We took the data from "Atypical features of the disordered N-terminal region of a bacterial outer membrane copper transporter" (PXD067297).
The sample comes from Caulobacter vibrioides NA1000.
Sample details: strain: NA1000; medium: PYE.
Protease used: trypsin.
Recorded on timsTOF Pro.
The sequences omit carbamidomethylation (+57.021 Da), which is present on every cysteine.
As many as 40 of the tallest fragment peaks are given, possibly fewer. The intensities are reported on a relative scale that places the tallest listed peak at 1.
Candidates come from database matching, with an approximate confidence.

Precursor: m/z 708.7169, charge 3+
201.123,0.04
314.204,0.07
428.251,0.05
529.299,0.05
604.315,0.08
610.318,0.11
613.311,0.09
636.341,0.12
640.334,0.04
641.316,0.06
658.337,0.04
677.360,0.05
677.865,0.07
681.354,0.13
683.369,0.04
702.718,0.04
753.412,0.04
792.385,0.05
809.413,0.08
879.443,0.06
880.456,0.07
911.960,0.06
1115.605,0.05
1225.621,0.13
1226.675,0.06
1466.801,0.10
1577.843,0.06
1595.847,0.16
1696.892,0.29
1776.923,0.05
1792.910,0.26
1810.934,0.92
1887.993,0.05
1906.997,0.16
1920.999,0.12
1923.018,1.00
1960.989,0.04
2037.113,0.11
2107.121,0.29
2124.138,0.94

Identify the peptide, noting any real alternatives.
#1 SLINTEIKPFTAQAYKDGK: almost certain

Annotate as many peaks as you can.
201.12 is b(2) | 314.20 is b(3) | 428.25 is b(4) | 529.30 is b(5) | 604.32 is y(11)-18^2 | 610.32 is y(5) | 613.31 is y(11)^2 | 640.33 is b(6)-18 | 641.32 is b(6)-17 | 658.34 is b(6) | 677.36 is y(12)^2 | 677.87 is y(12)^2 13C | 681.35 is y(6) | 702.72 is precursor-18^3 | 753.41 is b(7)-18 | 792.39 is y(7)-17 | 809.41 is y(7) | 880.46 is y(8) | 1225.62 is y(11) | 1226.68 is b(11)-18 | 1466.80 is y(13) | 1577.84 is y(14)-18 | 1595.85 is y(14) | 1696.89 is y(15) | 1792.91 is y(16)-18 | 1810.93 is y(16) | 1907.00 is y(17)-17 | 1921.00 is b(17) | 1960.99 is b(18)-17 | 2037.11 is y(18) | 2124.14 is precursor